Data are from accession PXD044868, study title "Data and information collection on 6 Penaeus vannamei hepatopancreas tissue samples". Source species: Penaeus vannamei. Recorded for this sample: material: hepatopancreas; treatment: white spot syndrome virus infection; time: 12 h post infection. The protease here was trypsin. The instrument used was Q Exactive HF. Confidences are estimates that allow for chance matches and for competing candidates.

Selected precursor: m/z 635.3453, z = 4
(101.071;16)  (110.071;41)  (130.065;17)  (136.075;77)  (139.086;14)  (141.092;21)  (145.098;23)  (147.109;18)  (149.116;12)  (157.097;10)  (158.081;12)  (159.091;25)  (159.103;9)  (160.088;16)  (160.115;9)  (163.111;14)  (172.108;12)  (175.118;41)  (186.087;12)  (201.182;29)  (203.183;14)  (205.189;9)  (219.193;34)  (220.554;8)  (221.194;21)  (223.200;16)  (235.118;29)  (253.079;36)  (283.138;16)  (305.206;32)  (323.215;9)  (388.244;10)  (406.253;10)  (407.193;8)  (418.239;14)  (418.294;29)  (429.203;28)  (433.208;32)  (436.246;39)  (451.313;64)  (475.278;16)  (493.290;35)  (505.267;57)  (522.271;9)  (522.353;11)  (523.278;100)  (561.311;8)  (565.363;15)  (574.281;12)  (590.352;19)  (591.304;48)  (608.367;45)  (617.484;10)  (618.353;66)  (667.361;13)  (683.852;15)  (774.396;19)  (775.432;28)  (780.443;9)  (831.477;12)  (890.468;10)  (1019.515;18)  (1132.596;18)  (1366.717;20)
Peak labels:
* 175.118 = y1
* 561.311 = y4
* 890.468 = y7
* 1019.515 = y8
* 1132.596 = y9
* 1366.717 = y11
* 683.852 = y11(2+)
* 406.253 = b1
* 493.290 = b2
* 590.352 = b3
* 775.432 = b5
* 475.278 = b2-18
* 283.138 = internal-PGQ
* 101.071 = Q immonium
* 110.071 = H immonium
* 159.091 = W immonium
First choice: [iTRAQ8plex]-TSPGQLANVPHIEDTLWSIR (secure, 99%)
Modifications: an iTRAQ 8-plex tag on the N-terminus
Chemical formula: C106[13C]7H180N31[15N]O34
Calculated monoisotopic mass: 2537.3545 Da
Mass error: -0.9 ppm
Explained intensity: 22%
Observed mass: 2537.352 Da
Order taken from the database: G4-Q5, L6-V9, P10-H11, D14-L16, W17-I19